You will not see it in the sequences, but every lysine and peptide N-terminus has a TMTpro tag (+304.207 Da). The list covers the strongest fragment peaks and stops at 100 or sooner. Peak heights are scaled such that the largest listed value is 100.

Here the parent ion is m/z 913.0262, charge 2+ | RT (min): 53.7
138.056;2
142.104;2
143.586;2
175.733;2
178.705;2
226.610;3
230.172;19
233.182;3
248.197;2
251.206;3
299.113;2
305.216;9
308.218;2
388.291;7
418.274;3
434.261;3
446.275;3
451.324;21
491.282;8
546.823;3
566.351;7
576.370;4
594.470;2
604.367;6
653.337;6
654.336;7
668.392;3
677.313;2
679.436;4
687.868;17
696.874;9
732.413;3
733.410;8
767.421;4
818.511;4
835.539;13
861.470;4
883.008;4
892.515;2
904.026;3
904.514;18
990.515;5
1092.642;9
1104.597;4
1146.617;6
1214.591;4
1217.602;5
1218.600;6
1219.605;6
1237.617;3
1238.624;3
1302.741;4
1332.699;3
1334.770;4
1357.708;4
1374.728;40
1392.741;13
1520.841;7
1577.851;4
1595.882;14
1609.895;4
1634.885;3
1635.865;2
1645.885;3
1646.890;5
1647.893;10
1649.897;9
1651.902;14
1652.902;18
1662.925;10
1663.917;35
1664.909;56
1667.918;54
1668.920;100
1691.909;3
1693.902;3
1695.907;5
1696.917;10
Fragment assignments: {"y1 +K": 451.324, "y2 +D": 566.351, "y3 +I": 679.436, "y4 +R": 835.539, "y6 +QE": 1092.642, "y6++": 546.823, "y8 +IE": 1334.770, "y9++ +E": 732.413, "b2 +GE": 491.282, "b3 +I": 604.367, "b4 +E": 733.410, "b5 +Q": 861.470, "b6 +E": 990.515, "b7 +R": 1146.617, "b9 +ID": 1374.728, "b9++": 687.868, "y4-NH3": 818.511, "b9-NH3": 1357.708, "a3": 576.370, "p-H2O++": 904.026, "p-NH3++": 904.514, "tag ion": 305.216}
Top candidate: GEIEQERIDK
Confidence in the match: 0.50
Other contenders: GEIEQERLDK (confidence 0.50)
Neutral mass: 1824.038 Da

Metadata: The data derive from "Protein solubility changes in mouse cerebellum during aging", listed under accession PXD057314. The biological source of the sample is Mus musculus. Experimental condition: run type: fraction series; material: cerebellum; fraction: 42. Protein cleavage by trypsin. Acquired on Orbitrap Exploris 480 with HCD.